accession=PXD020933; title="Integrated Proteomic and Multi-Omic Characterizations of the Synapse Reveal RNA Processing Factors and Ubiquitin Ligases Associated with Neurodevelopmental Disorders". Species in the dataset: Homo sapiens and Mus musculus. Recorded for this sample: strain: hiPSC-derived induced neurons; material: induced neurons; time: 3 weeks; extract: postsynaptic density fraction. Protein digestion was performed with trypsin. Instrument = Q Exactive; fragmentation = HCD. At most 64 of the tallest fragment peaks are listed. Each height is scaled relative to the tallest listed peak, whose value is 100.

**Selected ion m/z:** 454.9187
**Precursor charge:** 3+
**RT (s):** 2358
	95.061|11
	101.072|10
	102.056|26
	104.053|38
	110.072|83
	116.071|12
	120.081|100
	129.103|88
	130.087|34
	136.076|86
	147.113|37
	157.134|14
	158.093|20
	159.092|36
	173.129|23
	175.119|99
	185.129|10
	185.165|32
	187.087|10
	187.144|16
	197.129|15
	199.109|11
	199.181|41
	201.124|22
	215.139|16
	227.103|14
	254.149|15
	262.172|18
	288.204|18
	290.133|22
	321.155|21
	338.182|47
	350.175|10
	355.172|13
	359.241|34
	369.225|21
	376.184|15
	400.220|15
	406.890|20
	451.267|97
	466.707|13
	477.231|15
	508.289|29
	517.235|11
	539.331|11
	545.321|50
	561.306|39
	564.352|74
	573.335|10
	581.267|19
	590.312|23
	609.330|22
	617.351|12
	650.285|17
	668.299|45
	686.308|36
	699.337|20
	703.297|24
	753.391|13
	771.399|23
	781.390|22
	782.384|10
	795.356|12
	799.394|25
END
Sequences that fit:
* ESRPESIIIYR - almost certain
PTMs: none
Calculated mass: 1361.7303 Da
Precursor error: +2.9 ppm
Protein's organism: Homo sapiens
Residues whose order the peaks leave open: S2-S6
Interpreted peaks: a(1) at 102.056 | Imm-Y at 136.076 | y(1)-17 at 158.093 | y(1) at 175.119 | y(2)-17 at 321.155 | y(2) at 338.182 | b(3)-18 at 355.172 | y(3) at 451.267 | y(4) at 564.352 | b(5)-18 at 581.267 | y(10)^2+ at 617.351 | b(6)-18 at 668.299 | b(6) at 686.308 | a(7) at 771.399 | b(7)-18 at 781.390 | b(7) at 799.394